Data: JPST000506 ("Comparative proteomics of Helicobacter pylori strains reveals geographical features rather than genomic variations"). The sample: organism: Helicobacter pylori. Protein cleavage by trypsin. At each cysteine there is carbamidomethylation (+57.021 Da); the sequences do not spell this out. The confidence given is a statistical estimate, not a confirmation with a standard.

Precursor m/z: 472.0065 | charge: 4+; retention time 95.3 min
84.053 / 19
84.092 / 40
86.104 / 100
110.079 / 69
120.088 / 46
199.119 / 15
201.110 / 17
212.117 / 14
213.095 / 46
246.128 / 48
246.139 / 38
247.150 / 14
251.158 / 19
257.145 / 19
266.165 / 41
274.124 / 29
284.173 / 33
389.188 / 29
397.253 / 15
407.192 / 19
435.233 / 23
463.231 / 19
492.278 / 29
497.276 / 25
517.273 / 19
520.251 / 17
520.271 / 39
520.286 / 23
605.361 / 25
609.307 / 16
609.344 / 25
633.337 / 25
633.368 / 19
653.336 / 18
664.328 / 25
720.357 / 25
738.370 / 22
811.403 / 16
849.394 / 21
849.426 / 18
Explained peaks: y2 +HK 284.173, y3 +I 397.253, y5 +PD 609.344, y6 +E 738.370, b3 +KYD 407.192, b4 +L 520.271, b5 +I 633.368, y2-H2O 266.165, y6-H2O 720.357, y7-NH3 849.426, b3-H2O 389.188, a4 492.278, a5 605.361, internal PDIH 463.231
Suggested sequence: KYDLILCLQEPDIHK
ID confidence: 99%
PTMs: only the fixed ones | Error: +8.1 ppm | Bond coverage: 7 of 14 | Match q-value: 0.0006 | Source protein: Polyamine aminopropyltransferase (speE, Q9ZL11) | Location: 139-153 | Species: Helicobacter pylori | Precursor neutral mass: 1883.997 Da | Residues whose order the peaks leave open: K1-D3, L6-Q9, P11-D12, H14-K15